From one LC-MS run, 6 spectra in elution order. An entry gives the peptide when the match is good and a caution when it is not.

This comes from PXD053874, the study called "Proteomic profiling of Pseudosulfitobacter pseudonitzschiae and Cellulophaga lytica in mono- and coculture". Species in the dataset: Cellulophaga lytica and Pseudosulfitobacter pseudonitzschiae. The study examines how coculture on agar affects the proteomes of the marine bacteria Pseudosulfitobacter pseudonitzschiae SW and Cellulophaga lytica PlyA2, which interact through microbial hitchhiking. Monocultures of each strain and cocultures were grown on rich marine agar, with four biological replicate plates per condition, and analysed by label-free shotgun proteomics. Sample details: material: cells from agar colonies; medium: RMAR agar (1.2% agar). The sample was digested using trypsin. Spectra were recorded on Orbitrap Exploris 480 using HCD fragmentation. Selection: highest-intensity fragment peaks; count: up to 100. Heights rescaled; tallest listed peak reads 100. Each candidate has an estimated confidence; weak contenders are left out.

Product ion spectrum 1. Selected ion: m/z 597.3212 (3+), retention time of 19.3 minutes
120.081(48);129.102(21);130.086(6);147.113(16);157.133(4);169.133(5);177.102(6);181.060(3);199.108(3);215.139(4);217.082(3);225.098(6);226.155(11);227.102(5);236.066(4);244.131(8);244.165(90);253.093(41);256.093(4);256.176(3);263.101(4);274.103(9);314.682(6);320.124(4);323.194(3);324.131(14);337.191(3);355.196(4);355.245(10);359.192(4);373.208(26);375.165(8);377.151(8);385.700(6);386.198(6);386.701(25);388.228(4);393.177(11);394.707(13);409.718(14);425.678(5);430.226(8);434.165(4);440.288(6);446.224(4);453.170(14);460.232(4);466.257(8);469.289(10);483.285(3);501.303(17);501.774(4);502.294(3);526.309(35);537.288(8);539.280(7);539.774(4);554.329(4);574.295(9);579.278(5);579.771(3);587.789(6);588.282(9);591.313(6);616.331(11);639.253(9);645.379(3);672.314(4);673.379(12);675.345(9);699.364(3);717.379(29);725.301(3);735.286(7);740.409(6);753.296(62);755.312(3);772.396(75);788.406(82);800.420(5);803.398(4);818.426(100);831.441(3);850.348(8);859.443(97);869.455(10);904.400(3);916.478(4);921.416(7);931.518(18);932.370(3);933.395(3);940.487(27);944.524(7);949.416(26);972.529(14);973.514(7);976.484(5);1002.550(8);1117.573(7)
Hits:
1) RVVNGFDAITTDKPEK - highly likely, 90%
2) RVVNGFDAITTDKEPK - less likely, 10%
Modified residues: none | Protein match: Large ribosomal subunit protein uL2 (rplB, F0REZ5) | Protein positions: 16-31
Peak labels, taking the likeliest candidate: y(1) 147.113 | y(3) 373.208 | y(4) 501.303 | y(5) 616.331 | y(6) 717.379 | y(6)++ 359.192 | y(7) 818.426 | y(7)++ 409.718 | y(8) 931.518 | y(8)++ 466.257 | y(9) 1002.550 | y(9)++ 501.774 | y(10) 1117.573 | b(2) 256.176 | b(3) 355.245 | b(4) 469.289 | b(5) 526.309 | b(6) 673.379 | b(6)++ 337.191 | b(7) 788.406 | b(7)++ 394.707 | b(8) 859.443 | b(8)++ 430.226 | b(9) 972.529 | b(10)++ 537.288 | y(1)-H2O 129.102 | y(1)-NH3 130.086 | y(3)-H2O 355.196 | y(6)-H2O 699.364 | y(7)-H2O 800.420 | b(2)-NH3++ 120.081 | b(7)-H2O++ 385.700 | b(7)-NH3++ 386.198 | a(6) 645.379 | precursor-H2O+++ 591.313 | PE-CO internal 199.108 | IT internal 215.139 | TD internal 217.082 | KP internal 226.155 | PE internal 227.102 | DK internal 244.131 | FD internal 263.101 | GFD internal 320.124 | NGFD internal 434.165 | TTDK internal 446.224

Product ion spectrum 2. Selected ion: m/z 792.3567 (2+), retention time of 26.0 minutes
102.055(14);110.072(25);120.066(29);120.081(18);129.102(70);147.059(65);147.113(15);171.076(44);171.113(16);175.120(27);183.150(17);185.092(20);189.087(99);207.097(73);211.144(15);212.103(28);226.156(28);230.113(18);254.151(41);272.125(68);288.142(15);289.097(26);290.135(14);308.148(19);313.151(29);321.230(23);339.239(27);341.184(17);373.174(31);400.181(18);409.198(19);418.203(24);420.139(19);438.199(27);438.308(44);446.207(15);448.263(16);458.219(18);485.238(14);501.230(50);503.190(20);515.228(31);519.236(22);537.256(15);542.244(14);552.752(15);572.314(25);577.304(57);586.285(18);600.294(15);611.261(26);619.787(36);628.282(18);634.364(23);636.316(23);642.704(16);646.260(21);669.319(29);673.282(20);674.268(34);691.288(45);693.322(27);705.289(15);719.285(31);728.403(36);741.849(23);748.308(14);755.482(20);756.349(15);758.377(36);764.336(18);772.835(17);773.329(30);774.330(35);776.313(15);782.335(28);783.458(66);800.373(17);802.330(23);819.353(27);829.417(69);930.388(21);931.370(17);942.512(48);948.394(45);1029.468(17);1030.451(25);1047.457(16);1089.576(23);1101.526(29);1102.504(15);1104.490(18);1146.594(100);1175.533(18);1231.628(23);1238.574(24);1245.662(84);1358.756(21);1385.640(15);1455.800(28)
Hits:
1) GTIC[+71.0371]NMGAEVGATTST - highly likely, 90%
Protein match: Aconitate hydratase A (Celly_0466, F0R9H9) | Protein positions: 249-264
Peak labels: y(1) 120.066 | y(2) 207.097 | y(3) 308.148 | y(4) 409.198 | y(6) 537.256 | y(7) 636.316 | b(4) 446.207 | b(6) 691.288 | b(7) 748.308 | b(8) 819.353 | b(9) 948.394 | b(10) 1047.457 | b(11) 1104.490 | b(12) 1175.533 | y(1)-H2O 102.055 | y(2)-H2O 189.087 | y(3)-H2O 290.135 | y(6)-H2O 519.236 | b(3)-H2O 254.151 | b(5)-H2O 542.244 | b(6)-H2O 673.282 | b(6)-NH3 674.268 | b(8)-NH3 802.330 | b(9)-H2O 930.388 | b(9)-NH3 931.370 | b(10)-H2O 1029.468 | b(10)-NH3 1030.451 | GAT-H2O internal 212.103 | GAT internal 230.113 | C[+71.0371]NM internal 420.139

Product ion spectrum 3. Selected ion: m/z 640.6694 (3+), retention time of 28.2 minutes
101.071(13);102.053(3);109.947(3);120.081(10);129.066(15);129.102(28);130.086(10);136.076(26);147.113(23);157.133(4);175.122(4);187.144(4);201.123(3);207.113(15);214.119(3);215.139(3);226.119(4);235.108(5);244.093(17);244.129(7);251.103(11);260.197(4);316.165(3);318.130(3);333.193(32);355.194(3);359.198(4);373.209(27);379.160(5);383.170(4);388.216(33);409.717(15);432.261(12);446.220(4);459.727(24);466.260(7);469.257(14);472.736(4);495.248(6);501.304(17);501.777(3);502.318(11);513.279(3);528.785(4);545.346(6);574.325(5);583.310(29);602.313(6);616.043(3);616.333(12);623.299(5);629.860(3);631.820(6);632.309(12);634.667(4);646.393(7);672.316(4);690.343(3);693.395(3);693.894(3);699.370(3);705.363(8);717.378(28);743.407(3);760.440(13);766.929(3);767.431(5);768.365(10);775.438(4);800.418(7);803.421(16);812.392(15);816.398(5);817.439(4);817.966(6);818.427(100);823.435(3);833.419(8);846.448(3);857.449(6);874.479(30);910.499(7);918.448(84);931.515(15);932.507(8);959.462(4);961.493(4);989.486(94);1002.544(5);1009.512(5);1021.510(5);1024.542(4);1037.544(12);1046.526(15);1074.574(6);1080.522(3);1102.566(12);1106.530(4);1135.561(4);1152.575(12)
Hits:
1) FRVVN[Ammonia-loss]GFDAITTDKPEK - more likely than not, 70%
Peak labels: y(1) 147.113 | y(3) 373.209 | y(4) 501.304 | y(5) 616.333 | y(6) 717.378 | y(7) 818.427 | y(7)++ 409.717 | y(8) 931.515 | y(8)++ 466.260 | y(9) 1002.544 | y(9)++ 501.777 | b(4) 502.318 | b(7) 803.421 | b(8) 918.448 | b(8)++ 459.727 | b(9) 989.486 | b(9)++ 495.248 | b(10) 1102.566 | b(11)++ 602.313 | y(1)-H2O 129.102 | y(1)-NH3 130.086 | y(3)-H2O 355.194 | y(6)-H2O 699.370 | y(7)-H2O 800.418 | a(9) 961.493 | a(10) 1074.574 | precursor-H2O+++ 634.667 | IT-CO internal 187.144 | IT internal 215.139 | DK internal 244.129 | TTD internal 318.130 | Imm-F 120.081

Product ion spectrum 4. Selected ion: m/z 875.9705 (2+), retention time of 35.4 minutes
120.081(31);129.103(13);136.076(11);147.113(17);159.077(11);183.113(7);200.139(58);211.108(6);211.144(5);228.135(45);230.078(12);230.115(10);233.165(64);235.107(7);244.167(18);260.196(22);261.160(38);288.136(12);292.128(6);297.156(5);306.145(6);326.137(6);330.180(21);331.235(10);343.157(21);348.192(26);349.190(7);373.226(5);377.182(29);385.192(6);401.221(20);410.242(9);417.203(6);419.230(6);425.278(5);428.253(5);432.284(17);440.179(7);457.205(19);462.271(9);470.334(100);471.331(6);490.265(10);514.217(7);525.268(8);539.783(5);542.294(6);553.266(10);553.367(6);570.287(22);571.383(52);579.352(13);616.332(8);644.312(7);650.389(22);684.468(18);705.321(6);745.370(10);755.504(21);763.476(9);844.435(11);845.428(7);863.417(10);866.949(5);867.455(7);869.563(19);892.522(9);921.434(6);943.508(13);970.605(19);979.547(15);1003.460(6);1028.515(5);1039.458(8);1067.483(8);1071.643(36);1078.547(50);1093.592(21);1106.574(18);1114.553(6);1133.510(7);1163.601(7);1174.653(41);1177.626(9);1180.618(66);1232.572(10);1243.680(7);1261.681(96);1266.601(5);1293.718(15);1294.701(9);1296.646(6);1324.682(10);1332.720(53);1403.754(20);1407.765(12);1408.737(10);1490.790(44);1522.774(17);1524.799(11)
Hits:
1) IFSAASCTTNAITPILK - highly likely, 90%
Protein match: Glyceraldehyde-3-phosphate dehydrogenase, type I (Celly_0009, F0REQ2) | Protein positions: 286-302
Peak labels: y(1) 147.113 | y(2) 260.196 | y(4) 470.334 | y(5) 571.383 | y(6) 684.468 | y(7) 755.504 | y(10) 1071.643 | y(11) 1174.653 | y(12) 1261.681 | y(13) 1332.720 | y(14) 1403.754 | y(15) 1490.790 | b(2) 261.160 | b(3) 348.192 | b(4) 419.230 | b(5) 490.265 | b(11) 1067.483 | y(1)-H2O 129.103 | y(5)-H2O 553.367 | y(12)-H2O 1243.680 | b(3)-H2O 330.180 | b(4)-H2O 401.221 | a(2) 233.165 | a(5) 462.271 | precursor-NH3++ 867.455 | SA internal 159.077 | PI internal 211.144 | SAA internal 230.115 | FS internal 235.107 | FSA-H2O internal 288.136 | FSA internal 306.145 | FSAA internal 377.182 | ITPI internal 425.278 | Imm-F 120.081

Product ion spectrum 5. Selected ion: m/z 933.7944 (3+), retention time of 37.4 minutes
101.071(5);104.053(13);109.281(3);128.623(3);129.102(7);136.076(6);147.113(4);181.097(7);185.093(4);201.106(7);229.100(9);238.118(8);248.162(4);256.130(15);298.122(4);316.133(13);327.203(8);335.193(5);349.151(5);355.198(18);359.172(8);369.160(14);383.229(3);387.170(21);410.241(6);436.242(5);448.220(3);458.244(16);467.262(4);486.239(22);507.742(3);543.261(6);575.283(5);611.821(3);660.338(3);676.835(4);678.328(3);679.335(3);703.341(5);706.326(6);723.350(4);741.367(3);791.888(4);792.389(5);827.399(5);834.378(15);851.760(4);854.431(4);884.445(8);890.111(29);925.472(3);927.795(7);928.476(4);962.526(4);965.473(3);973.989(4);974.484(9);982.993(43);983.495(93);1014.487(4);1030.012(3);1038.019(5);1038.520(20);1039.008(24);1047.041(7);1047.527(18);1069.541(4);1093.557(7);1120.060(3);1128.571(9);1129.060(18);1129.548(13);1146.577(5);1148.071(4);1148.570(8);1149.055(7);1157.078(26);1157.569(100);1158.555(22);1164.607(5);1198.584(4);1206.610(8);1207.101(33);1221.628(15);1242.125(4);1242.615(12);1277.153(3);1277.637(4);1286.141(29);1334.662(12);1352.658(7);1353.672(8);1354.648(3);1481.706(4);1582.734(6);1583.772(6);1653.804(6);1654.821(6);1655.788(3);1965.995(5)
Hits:
1) MPSAVGYQPTLATEMGAMQERITSTK at M+1 - almost certain, 98%
Modified residues: none | Protein match: ATP synthase subunit beta (atpD, F0RER9) | Protein positions: 300-325
Peak labels: y(1) 147.113 | y(2) 248.162 | y(3) 335.193 | y(4) 436.242 | y(8) 962.526 | y(9) 1093.557 | y(10) 1164.607 | y(11) 1221.628 | y(12) 1352.658 | y(12)++ 676.835 | y(13) 1481.706 | y(13)++ 741.367 | y(14) 1582.734 | y(14)++ 791.888 | y(15) 1653.804 | y(15)++ 827.399 | y(18)++ 982.993 | y(19)++ 1047.041 | y(20)++ 1128.571 | y(21)++ 1157.078 | y(22)++ 1206.610 | y(23)++ 1242.125 | b(2) 229.100 | b(3) 316.133 | b(4) 387.170 | b(5) 486.239 | b(6) 543.261 | b(7) 706.326 | b(8) 834.378 | y(1)-H2O 129.102 | y(10)-H2O 1146.577 | y(12)-H2O 1334.662 | y(17)-H2O++ 925.472 | y(18)-H2O++ 973.989 | y(18)-NH3++ 974.484 | y(19)-H2O++ 1038.019 | y(19)-NH3++ 1038.520 | y(20)-NH3++ 1120.060 | y(21)-H2O++ 1148.071 | y(21)-NH3++ 1148.570 | b(3)-H2O 298.122 | b(4)-H2O 369.160 | b(10)-H2O 1014.487 | b(12)-H2O 1198.584 | a(2) 201.106 | a(4) 359.172 | a(5) 458.244 | a(7) 678.328 | precursor-NH3+++ 927.795 | PSA-H2O internal 238.118 | PSA internal 256.130 | GYQ internal 349.151 | PSAV internal 355.198 | PTLA internal 383.229 | VGYQ internal 448.220 | PSAVGY internal 575.283 | Imm-Q 101.071 | Imm-M 104.053 | Imm-Y 136.076 | a(7) isotope 679.335 | y(14)++ isotope 792.389 | y(18)++ isotope 983.495 | y(12) isotope 1353.672 | y(15) isotope 1654.821

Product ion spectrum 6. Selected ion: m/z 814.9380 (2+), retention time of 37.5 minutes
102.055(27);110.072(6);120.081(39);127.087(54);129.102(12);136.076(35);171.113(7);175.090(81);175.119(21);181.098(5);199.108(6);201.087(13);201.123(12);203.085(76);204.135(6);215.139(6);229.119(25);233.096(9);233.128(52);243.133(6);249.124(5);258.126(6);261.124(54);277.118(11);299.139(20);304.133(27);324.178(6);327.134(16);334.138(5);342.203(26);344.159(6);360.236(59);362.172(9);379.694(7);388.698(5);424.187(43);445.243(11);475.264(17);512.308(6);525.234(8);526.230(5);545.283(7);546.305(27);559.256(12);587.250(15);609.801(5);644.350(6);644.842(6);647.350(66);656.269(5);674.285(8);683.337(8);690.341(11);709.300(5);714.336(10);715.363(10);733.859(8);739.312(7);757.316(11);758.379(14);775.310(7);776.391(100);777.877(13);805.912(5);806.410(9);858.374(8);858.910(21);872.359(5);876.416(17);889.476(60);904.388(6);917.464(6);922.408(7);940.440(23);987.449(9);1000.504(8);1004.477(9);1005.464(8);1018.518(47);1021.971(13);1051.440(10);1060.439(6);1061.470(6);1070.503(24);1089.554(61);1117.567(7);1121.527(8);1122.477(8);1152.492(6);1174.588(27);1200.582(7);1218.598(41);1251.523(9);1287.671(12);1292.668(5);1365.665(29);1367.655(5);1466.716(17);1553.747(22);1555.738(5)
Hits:
1) DLLLGLQWGDEGKGK - highly likely, 90%
Modified residues: none | Protein match: Adenylosuccinate synthetase (purA, F0RH76) | Protein positions: 4-18
Peak labels: y(2) 204.135 | y(7) 690.341 | y(8) 876.416 | y(9) 1004.477 | y(10) 1117.567 | y(11) 1174.588 | y(12) 1287.671 | b(2) 229.119 | b(3) 342.203 | b(5) 512.308 | y(1)-H2O 129.102 | y(9)-NH3 987.449 | a(2) 201.123 | Imm-E 102.055